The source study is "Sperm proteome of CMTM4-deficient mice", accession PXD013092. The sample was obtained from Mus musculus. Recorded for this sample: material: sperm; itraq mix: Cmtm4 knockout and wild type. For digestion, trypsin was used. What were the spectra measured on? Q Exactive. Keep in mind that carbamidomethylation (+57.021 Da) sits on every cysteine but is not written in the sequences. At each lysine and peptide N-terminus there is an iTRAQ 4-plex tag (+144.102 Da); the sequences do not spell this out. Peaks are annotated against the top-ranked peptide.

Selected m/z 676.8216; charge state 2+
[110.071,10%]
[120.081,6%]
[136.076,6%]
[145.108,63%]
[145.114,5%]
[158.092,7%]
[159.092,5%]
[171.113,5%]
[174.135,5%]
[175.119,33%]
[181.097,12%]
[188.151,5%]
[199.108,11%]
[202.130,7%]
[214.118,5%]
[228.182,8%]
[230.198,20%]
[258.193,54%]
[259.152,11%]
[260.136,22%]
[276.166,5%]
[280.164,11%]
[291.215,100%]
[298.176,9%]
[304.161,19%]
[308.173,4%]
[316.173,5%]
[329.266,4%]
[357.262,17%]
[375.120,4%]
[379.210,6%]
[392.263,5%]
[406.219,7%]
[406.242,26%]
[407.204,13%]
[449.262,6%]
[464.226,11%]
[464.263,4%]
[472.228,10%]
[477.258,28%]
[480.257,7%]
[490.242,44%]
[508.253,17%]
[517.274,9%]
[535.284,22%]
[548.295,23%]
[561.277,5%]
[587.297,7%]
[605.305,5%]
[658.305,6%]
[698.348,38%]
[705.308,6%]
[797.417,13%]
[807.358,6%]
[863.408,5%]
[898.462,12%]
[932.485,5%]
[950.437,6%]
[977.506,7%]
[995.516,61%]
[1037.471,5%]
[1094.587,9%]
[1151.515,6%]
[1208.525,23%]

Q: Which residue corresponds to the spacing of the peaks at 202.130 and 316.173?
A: The match is asparagine (N): gap 114.043, residue mass 114.043.

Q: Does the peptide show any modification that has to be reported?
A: No.

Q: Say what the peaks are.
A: y1 +R (175.119), y2 +E (304.161), y6 (863.408), y7 +S (950.437), y8 +S (1037.471), y9 +N (1151.515), b1 +G (202.130), b2 +N (316.173), b4 +SS (490.242), b6 +WM (807.358), y1-17 (158.092), b4-18 (472.228), b5-18 (658.305), a1 (174.135), Imm-W (159.092), intact tag (145.108)

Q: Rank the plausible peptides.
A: {"GNSSWMLEER": "secure, 99%"}

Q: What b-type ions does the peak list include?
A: b1, b2, b4 and b6.

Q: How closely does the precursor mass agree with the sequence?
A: Compared with the calculated m/z (676.8229), the error amounts to -1.9 ppm.

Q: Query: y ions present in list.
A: y1, y2, y6, y7, y8 and y9.